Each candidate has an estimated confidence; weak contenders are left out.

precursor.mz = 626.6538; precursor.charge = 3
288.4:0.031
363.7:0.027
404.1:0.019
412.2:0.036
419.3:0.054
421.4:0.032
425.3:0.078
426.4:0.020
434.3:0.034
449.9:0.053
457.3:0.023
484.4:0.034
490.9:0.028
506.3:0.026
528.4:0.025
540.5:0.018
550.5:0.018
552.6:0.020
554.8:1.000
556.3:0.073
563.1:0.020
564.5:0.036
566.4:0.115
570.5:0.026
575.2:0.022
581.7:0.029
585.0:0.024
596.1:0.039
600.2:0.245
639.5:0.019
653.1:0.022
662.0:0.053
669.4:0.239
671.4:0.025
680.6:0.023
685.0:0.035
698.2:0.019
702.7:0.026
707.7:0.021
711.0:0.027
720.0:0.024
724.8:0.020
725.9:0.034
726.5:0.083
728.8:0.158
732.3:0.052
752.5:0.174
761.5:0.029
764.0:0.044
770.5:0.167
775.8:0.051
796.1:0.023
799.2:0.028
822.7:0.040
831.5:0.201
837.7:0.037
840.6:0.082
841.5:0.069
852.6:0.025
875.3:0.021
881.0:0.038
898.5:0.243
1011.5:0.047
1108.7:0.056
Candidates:
#1 VVEEVLTPLGDC[Carbamidomethyl]FMLR (confident)
PTMs: carbamidomethylation on C12; Precursor mass error: -1.7 ppm; Share of listed intensity explained: 62%; Observed mass: 1876.940 Da
Identified fragments:
288.4,y2
363.7,y5++
419.3,y3
434.3,b8++
457.3,b4
490.9,b9++
506.3,y8++
554.8,y9++
556.3,b5
566.4,y4
662.0,y11++
669.4,b6
726.5,y5
752.5,b7-H2O
770.5,b7
796.1,b14++
831.5,y14-H2O++
840.6,y14++
898.5,y7
1011.5,y8
1108.7,y9

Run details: Species listed for the study: Mus musculus and Rattus norvegicus. The sample: material: brain membrane fraction; genotype: NRX3 knockout; treatment: affinity purification with anti-NRX3; method: Orbitrap Elite, CID top10. Cleavage enzyme: trypsin. The technique used to fragment the peptides was CID. Fragment m/z values are accurate only to about 0.5.